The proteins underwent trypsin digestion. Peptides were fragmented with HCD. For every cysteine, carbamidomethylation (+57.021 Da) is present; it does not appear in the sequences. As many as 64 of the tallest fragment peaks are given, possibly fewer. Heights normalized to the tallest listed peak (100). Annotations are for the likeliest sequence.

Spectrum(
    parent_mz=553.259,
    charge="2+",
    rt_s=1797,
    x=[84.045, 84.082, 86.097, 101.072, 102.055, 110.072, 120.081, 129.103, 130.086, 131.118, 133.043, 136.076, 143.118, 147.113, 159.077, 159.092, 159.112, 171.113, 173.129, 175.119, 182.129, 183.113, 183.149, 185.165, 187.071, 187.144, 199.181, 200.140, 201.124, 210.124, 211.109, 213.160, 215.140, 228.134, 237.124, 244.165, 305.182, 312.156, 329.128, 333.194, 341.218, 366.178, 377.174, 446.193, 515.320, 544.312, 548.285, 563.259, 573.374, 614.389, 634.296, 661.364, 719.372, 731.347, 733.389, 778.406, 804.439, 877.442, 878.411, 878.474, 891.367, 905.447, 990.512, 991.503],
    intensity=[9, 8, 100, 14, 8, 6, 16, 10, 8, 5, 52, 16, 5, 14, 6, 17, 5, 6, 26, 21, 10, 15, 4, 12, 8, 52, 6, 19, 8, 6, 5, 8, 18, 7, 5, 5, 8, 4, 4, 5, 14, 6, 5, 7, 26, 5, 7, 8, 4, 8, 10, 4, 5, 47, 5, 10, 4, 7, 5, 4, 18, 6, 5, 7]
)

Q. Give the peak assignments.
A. 175.119 (y1) | 377.174 (y3) | 563.259 (y4) | 634.296 (y5) | 731.347 (y6) | 366.178 (y6++) | 446.193 (y7++) | 215.140 (b2) | 187.144 (a2) | 329.128 (internal-CPA) | 86.097 (imm. L/I) | 133.043 (imm. C(cam)) | 159.092 (imm. W)

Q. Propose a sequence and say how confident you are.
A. TLCPAWSDR
P(correct): 0.99

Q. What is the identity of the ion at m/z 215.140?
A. The ion b2 gives the peak at m/z 215.140; it corresponds to the first 2 residues (TL), charge 1+.